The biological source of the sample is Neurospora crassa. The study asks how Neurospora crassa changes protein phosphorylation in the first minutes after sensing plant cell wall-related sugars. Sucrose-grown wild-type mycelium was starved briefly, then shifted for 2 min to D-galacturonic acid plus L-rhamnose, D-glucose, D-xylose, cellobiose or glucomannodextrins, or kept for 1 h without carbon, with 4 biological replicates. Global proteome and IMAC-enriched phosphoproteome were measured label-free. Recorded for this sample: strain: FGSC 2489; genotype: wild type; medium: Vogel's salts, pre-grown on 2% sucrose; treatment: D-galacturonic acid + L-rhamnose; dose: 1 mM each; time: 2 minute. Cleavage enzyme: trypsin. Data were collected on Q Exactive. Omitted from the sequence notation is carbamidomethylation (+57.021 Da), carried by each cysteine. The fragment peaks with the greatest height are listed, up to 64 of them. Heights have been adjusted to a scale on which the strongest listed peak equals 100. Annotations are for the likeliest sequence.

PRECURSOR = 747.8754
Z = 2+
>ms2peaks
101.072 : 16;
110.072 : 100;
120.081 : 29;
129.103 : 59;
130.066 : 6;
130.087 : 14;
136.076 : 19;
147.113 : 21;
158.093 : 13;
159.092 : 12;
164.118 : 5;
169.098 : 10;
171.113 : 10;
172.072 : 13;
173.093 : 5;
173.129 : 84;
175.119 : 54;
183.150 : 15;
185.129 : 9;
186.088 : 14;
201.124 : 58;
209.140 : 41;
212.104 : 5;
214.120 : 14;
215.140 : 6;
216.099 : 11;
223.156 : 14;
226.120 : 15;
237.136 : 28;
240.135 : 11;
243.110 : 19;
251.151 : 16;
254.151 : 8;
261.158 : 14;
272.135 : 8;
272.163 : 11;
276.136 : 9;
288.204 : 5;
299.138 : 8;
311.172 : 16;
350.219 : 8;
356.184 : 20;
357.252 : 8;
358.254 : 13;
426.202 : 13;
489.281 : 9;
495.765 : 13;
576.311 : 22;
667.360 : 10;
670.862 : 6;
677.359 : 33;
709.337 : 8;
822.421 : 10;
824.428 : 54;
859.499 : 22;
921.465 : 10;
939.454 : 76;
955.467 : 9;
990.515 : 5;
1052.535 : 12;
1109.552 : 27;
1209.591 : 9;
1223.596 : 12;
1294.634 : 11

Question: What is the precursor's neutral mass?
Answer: 1493.736 Da = 2 × (m/z − 1.00728).

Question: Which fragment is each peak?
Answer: 175.119 -> y1, 489.281 -> y4, 576.311 -> y5, 677.359 -> y6, 824.428 -> y7, 939.454 -> y8, 1052.535 -> y9, 1109.552 -> y10, 1223.596 -> y11, 1294.634 -> y12, 201.124 -> b2, 272.163 -> b3, 158.093 -> y1-NH3, 272.135 -> y2-NH3, 254.151 -> b3-H2O, 426.202 -> b5-NH3, 173.129 -> a2, 171.113 -> internal GI, 172.072 -> internal NG, 185.129 -> internal LA, 186.088 -> internal AN, 243.110 -> internal ANG, 120.081 -> F immonium

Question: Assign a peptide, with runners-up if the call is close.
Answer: SLANGIDFTSSINR
P(correct): 0.99

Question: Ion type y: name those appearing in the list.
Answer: y1, y4, y5, y6, y7, y8, y9, y10, y11 and y12.

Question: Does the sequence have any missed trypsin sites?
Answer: No missed cleavages.

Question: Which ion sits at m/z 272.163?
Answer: The peak at m/z 272.163 belongs to b3, i.e. the first 3 residues (SLA), charge 1+.

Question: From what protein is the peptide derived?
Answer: Chaperone dnaK (NCU00692, Q7SHW2), residues 296 to 309.